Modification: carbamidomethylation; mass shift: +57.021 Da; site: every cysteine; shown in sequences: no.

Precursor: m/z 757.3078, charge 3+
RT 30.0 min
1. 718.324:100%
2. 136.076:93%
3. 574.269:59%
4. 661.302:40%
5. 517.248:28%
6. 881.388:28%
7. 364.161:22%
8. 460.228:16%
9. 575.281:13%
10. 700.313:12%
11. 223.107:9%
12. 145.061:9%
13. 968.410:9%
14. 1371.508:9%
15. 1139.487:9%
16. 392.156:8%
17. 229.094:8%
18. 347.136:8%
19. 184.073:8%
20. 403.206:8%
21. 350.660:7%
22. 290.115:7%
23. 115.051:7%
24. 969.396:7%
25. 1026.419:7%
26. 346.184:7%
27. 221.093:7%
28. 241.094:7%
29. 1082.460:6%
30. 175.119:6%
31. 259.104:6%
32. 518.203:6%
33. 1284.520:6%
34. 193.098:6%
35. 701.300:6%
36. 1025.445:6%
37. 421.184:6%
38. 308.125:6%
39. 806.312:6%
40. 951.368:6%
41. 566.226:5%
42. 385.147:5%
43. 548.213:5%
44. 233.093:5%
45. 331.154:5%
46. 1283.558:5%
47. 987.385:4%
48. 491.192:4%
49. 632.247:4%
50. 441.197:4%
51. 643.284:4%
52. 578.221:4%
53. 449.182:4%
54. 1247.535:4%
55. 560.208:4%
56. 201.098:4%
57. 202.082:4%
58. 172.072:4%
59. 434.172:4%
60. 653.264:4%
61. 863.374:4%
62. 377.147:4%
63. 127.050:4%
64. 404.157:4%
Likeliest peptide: GGGGYGSGGSSYGSGGGSYGSGGGGGGGR
ID confidence: 99%
Modified residues: none; Formula: C89H128N32O39; Monoisotopic mass: 2268.9016 Da; Explained intensity: 84%; Backbone bonds with an ion: 19 of 28; From protein: Keratin, type II cytoskeletal 1 (KRT1, P04264); Protein's organism: Homo sapiens; Observed mass: 2268.902 Da
Ion assignments:
115.05  b2+
127.05  GS-H2O internal
136.08  immonium Y
145.06  GS internal
172.07  b3+
175.12  y1+
184.07  GSG-H2O internal
193.10  GY-CO internal
201.10  a4+
202.08  GSG internal
221.09  GY internal
229.09  b4+
259.10  GSGG internal
290.12  YGS-H2O internal
308.13  YGS internal
331.15  y9++
346.18  y4+
350.66  y10-H2O++
364.16  a5+
392.16  b5+
403.21  y5+
421.18  a6+
441.20  y11++
449.18  b6+
460.23  y6+
517.25  y7+
518.20  b7-H2O+
574.27  y8+
632.25  b9-H2O+
643.28  y9-H2O+
661.30  y9+
700.31  y10-H2O+
701.30  y10-NH3+
718.32  y10+
806.31  b11-H2O+
863.37  y11-H2O+
881.39  y11+
968.41  y12+
987.39  b12+
1025.45  y13+
1082.46  y14+
1139.49  y15+
1371.51  b18-H2O+

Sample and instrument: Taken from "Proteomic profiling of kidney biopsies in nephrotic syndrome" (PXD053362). Sample: Homo sapiens. Kidney biopsies from children and adults with idiopathic nephrotic syndrome, classified as minimal change disease or focal segmental glomerulosclerosis across three age groups, were laser-microdissected into glomeruli and tubulointerstitium and analysed by label-free proteomics. The aim was to find proteomic patterns related to histological pattern and age. Conditions of this sample: material: laser-microdissected kidney biopsy tissue (FFPE); clinical group: idiopathic nephrotic syndrome. Peptides were produced with trypsin as the protease. For these measurements the instrument was Orbitrap Exploris 480 and fragmentation was done by HCD.